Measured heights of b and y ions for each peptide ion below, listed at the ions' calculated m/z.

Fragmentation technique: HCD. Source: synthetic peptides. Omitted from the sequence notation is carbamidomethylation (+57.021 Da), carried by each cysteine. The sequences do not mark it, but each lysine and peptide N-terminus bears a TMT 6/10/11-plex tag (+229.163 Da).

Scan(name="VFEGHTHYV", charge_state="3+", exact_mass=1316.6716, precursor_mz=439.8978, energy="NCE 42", peakList=[
    (329.24, 100, "b1"),
    (662.37, 70, "b4"),
    (476.31, 55, "b2"),
    (605.35, 39, "b3"),
    (799.43, 14, "b5"),
    (400.22, 12, "b5^2"),
    (281.15, 10, "y2"),
    (450.74, 9, "b6^2"),
    (118.09, 8, "y1"),
    (418.21, 6, "y3"),
    (900.48, 4, "b6"),
    (519.26, 3, "y4")
])

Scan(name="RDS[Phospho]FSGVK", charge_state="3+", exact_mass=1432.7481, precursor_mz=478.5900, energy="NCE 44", peakList=[
    (376.28, 100, "y1"),
    (251.15, 48, "b2^2"),
    (532.37, 30, "y3"),
    (619.40, 20, "y4"),
    (193.64, 18, "b1^2"),
    (475.34, 18, "y2"),
    (386.27, 11, "b1"),
    (501.30, 8, "b2"),
    (766.47, 4, "y5")
])

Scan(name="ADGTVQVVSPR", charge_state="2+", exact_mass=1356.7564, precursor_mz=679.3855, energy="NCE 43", peakList=[
    (801.43, 100, "b6"),
    (416.23, 84, "b2"),
    (574.30, 80, "b4"),
    (673.37, 77, "b5"),
    (272.17, 68, "y2"),
    (942.54, 55, "y9"),
    (557.34, 48, "y5"),
    (175.12, 43, "y1"),
    (301.21, 38, "b1"),
    (900.50, 37, "b7"),
    (359.20, 24, "y3"),
    (458.27, 21, "y4"),
    (473.26, 17, "b3"),
    (1057.56, 13, "y10"),
    (685.40, 6, "y6"),
    (999.57, 6, "b8"),
    (1086.60, 3, "b9")
])

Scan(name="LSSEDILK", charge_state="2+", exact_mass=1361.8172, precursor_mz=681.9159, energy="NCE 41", peakList=[
    (761.39, 100, "b5"),
    (376.28, 51, "y1"),
    (602.44, 39, "y3"),
    (343.25, 34, "b1"),
    (874.47, 28, "b6"),
    (489.36, 27, "y2"),
    (1020.58, 23, "y7"),
    (430.29, 18, "b2"),
    (987.56, 17, "b7"),
    (646.36, 12, "b4"),
    (717.47, 10, "y4"),
    (846.51, 9, "y5"),
    (933.55, 9, "y6"),
    (517.32, 7, "b3")
])

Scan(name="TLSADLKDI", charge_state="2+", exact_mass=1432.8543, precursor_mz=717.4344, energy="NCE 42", peakList=[
    (717.40, 100, "b5"),
    (331.22, 55, "b1"),
    (604.39, 28, "y3"),
    (444.30, 27, "b2"),
    (531.33, 26, "b3"),
    (651.89, 22, "b8^2"),
    (830.48, 13, "b6"),
    (990.57, 13, "y7"),
    (602.37, 11, "b4"),
    (594.37, 8, "b7^2"),
    (832.50, 8, "y5"),
    (1103.65, 8, "y8"),
    (903.53, 6, "y6")
])

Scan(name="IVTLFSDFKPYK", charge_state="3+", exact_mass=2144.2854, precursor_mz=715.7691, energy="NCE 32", peakList=[
    (570.86, 100, "y5^2"),
    (755.46, 45, "b9^2"),
    (636.39, 41, "y3"),
    (1005.58, 36, "b7"),
    (902.03, 32, "y11^2"),
    (343.25, 23, "b1"),
    (852.49, 18, "y10^2"),
    (442.32, 14, "b2"),
    (745.43, 11, "y8^2"),
    (656.45, 9, "b4"),
    (376.28, 7, "y1"),
    (497.33, 7, "y4^2"),
    (543.37, 7, "b3"),
    (671.89, 7, "y7^2"),
    (628.38, 5, "y6^2"),
    (801.97, 5, "y9^2"),
    (803.52, 5, "b5"),
    (885.52, 2, "b11^2"),
    (890.55, 2, "b6"),
    (993.65, 2, "y4")
])

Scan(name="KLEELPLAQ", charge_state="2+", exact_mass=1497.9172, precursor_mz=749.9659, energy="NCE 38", peakList=[
    (479.80, 100, "b4^2"),
    (536.34, 98, "b5^2"),
    (584.87, 65, "b6^2"),
    (641.41, 38, "b7^2"),
    (958.60, 29, "b4"),
    (218.11, 27, "y2"),
    (147.08, 22, "y1"),
    (1071.68, 17, "b5"),
    (428.25, 16, "y4"),
    (587.43, 10, "b1"),
    (676.93, 9, "b8^2"),
    (829.55, 9, "b3"),
    (700.51, 4, "b2"),
    (1281.82, 3, "b7"),
    (331.20, 2, "y3"),
    (1168.73, 2, "b6")
])